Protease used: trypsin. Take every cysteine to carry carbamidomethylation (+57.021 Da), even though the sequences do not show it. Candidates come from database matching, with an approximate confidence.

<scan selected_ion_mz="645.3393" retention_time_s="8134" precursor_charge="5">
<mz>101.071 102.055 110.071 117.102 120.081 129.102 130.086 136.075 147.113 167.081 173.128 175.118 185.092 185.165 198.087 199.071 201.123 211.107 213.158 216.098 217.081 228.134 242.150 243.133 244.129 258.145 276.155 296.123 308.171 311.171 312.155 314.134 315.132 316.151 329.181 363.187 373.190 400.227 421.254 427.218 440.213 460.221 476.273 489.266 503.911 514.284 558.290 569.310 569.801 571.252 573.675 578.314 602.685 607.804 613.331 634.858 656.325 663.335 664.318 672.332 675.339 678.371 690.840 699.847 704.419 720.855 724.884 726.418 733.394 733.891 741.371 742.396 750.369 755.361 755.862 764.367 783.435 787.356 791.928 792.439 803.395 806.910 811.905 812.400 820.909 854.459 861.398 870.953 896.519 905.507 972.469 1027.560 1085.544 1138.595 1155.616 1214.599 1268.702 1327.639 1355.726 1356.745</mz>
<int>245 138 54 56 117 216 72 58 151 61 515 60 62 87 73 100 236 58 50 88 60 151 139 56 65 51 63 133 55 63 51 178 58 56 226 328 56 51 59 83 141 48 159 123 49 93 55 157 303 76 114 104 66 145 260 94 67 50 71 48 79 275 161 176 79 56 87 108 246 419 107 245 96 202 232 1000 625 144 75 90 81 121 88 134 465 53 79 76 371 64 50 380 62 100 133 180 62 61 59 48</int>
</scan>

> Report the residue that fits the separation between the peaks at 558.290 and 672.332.
Taking the difference yields 114.042, in agreement with asparagine (N), residue mass 114.043.

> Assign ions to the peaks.
Q immonium (101.071), E immonium (102.055), H immonium (110.071), y1-H2O (129.102), y1-NH3 (130.086), y1 (147.113), internal-PS-H2O (167.081), a2 (173.128), internal-PS (185.092), internal-IV-CO (185.165), internal-QS-H2O (198.087), internal-SE-H2O (199.071), b2 (201.123), internal-IV (213.158), internal-QS (216.098), internal-SE (217.081), internal-VQ (228.134), internal-LQ (242.150), internal-IE (243.133), internal-DK (244.129), y2-H2O (258.145), y2 (276.155), internal-EPS-H2O (296.123), internal-GLH (308.171), internal-QSL-H2O (311.171), internal-EPS (314.134), b3 (316.151), internal-QSL (329.181), y3 (363.187), internal-LQM (373.190), internal-LGLH (421.254), b4-NH3 (427.218), internal-SLQM (460.221), y4 (476.273), y9^2 (514.284), b5 (558.290), y10-H2O^2 (569.310), y10-NH3^2 (569.801), y10^2 (578.314), b11^2 (607.804), y5 (613.331), y11^2 (634.858), b12^2 (656.325), b6 (672.332), y12^2 (678.371), b13-H2O^2 (690.840), b13^2 (699.847), y6 (726.418), y13-H2O^2 (733.394), y13-NH3^2 (733.891), y13^2 (742.396), b14-H2O^2 (755.361), b14-NH3^2 (755.862), b14^2 (764.367), y7 (783.435), b7 (787.356), y14^2 (791.928), b15-H2O^2 (811.905), b15-NH3^2 (812.400), b15^2 (820.909), y8 (896.519), b9 (972.469), y9 (1027.560), y10-NH3 (1138.595), y10 (1155.616), b11 (1214.599), y11 (1268.702), y12 (1355.726)

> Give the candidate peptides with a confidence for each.
1. SLDKNNDGKIEPSEIVQSLQMLGLHISEK	99%

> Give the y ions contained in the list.
y1, y2, y3, y4, y5, y6, y7, y8, y9, y10, y11, y12, y13 and y14.

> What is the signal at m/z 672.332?
The signal at m/z 672.332 corresponds to b6, namely the first 6 residues (SLDKNN), charge 1+.